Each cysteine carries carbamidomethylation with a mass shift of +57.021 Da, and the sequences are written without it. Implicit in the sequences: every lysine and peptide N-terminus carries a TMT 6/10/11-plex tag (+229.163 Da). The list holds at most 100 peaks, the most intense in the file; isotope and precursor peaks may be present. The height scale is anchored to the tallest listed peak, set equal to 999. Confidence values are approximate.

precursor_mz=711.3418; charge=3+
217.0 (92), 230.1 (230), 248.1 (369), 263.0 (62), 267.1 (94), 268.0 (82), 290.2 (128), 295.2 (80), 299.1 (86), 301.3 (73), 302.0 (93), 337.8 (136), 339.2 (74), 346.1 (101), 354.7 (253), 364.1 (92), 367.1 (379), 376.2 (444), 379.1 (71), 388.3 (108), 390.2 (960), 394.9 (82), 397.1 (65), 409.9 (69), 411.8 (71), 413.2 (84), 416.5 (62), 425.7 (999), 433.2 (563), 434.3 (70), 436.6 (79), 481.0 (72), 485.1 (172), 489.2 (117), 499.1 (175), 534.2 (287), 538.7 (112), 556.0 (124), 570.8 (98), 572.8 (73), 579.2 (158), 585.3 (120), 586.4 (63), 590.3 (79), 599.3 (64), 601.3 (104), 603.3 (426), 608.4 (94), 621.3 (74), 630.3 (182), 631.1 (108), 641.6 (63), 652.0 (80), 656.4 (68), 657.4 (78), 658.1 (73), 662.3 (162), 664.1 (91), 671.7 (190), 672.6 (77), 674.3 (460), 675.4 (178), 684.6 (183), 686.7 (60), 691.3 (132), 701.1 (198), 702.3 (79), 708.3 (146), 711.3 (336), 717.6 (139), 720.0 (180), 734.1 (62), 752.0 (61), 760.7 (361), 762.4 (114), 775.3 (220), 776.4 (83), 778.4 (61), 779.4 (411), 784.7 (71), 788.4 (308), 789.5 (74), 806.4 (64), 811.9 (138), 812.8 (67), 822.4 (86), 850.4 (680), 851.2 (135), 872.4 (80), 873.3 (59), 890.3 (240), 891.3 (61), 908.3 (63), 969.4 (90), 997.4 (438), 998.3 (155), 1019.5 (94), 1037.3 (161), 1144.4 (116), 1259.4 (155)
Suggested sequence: HPDEAAFFDTAS[Phospho]TGK (80%); or HPDEAAFFDT[Phospho]ASTGK (10%)
Same sequence; the site is what is uncertain.
Protein match: Fibrinogen alpha chain (FGA, P02671)
Assigned peaks, taking the likeliest candidate: y2++ (217.0) | b3++ (290.2) | y5-H3PO4++ (337.8) | a1 (339.2) | b4++ (354.7) | b1 (367.1) | y1 (376.2) | y6-H3PO4++ (388.3) | b5++ (390.2) | b6++ (425.7) | y2 (433.2) | y2 iso1 (434.3) | b7++ (499.1) | y3 (534.2) | b8++ (572.8) | b3 (579.2) | y4-H3PO4 (603.3) | b9-H2O++ (621.3) | b9++ (630.3) | b10-H2O++ (671.7) | y5-H3PO4 (674.3) | y5-H3PO4 iso1 (675.4) | y4 (701.1) | y4 iso1 (702.3) | b4 (708.3) | y6-H3PO4 (775.3) | y6-H3PO4 iso1 (776.4) | b5 (779.4) | b6 or b13++ (850.4) | y7-H3PO4 (890.3) | y7-H3PO4 iso1 (891.3) | b7 (997.4) | b7 iso1 (998.3) | b8 (1144.4) | b9 (1259.4)

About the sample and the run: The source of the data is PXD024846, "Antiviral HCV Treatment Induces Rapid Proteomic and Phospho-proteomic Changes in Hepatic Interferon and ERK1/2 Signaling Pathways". The sample material stems from Homo sapiens. Conditions of this sample: material: liver biopsy; clinical group: chronic hepatitis C virus infection; treatment: before and after direct-acting antiviral therapy mixed in TMT plex. The data come from Orbitrap Fusion. Fragment masses are of low resolution, good to about 0.5 m/z.